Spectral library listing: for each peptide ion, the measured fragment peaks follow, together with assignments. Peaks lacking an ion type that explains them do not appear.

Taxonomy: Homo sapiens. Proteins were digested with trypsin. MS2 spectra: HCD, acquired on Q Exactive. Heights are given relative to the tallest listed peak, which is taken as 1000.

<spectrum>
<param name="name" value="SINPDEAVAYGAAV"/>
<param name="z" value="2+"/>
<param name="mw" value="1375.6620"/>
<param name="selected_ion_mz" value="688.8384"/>
<masses>102.0553 118.0864 136.0757 173.1283 189.1233 200.1023 201.1232 292.1286 315.1662 342.1302 363.1660 413.1696 480.2463 551.2797 879.4230 897.4336 1060.5038 1117.5071</masses>
<heights>56 128 1000 295 360 78 223 246 96 52 123 95 56 79 72 97 70 78</heights>
<ann>"Imm-E" "y1" "Imm-Y" "a2" "y2" "int GAA" "b2" "int AYG" "b3" "int PDE" "int AYGA" "int PDEA" "y5" "y6" "b9-H2O" "b9" "b10" "b11"</ann>
</spectrum>
Estimated probability: 99%

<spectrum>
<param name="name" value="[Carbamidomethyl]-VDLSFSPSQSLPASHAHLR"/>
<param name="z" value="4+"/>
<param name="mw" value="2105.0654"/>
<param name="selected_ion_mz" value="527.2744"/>
<masses>101.0712 110.0716 120.0809 129.1023 141.1021 157.0970 169.0969 173.1285 175.1188 185.0920 201.1234 207.1133 216.0977 235.1073 244.1289 272.1238 288.2019 295.1403 296.8313 313.1511 317.1834 360.6982 385.2076 396.2165 425.2609 436.2321 444.7458 454.2285 467.5849 472.2390 496.2994 501.2860 544.8020 599.8233 600.3194 601.2996 608.8309 633.3638 643.3412 652.3467 688.3299 691.8630 700.8700 706.3400 720.3861 735.3828 791.4245 888.4781</masses>
<heights>77 121 298 863 68 134 72 155 167 130 152 94 107 87 104 695 62 112 63 72 69 75 358 77 112 50 1000 325 212 173 159 129 206 107 198 187 111 92 69 168 129 82 71 91 119 60 91 504</heights>
<ann>"Imm-Q" "Imm-H" "Imm-F" "a1" "int PA-CO" "b1" "int PA" "int LS-CO" "y1" "int SP" "int LS" "int SF-CO" "int SQ" "int SF" "a2" "b2" "y2" "int PSQ-H2O" "y8+++" "int PSQ" "y5++" "y6++" "b3" "y7++" "y3" "y8-NH3++" "y8++" "b4-H2O" "y13+++" "b4" "y4" "y9++" "y10++" "y11-H2O++" "y11-NH3++" "b5-H2O" "y11++" "y5" "y12-H2O++" "y12++" "b6-H2O" "y13-H2O++" "y13++" "b6" "y6" "y14-H2O++" "y7" "y8"</ann>
</spectrum>
Estimated probability: 90%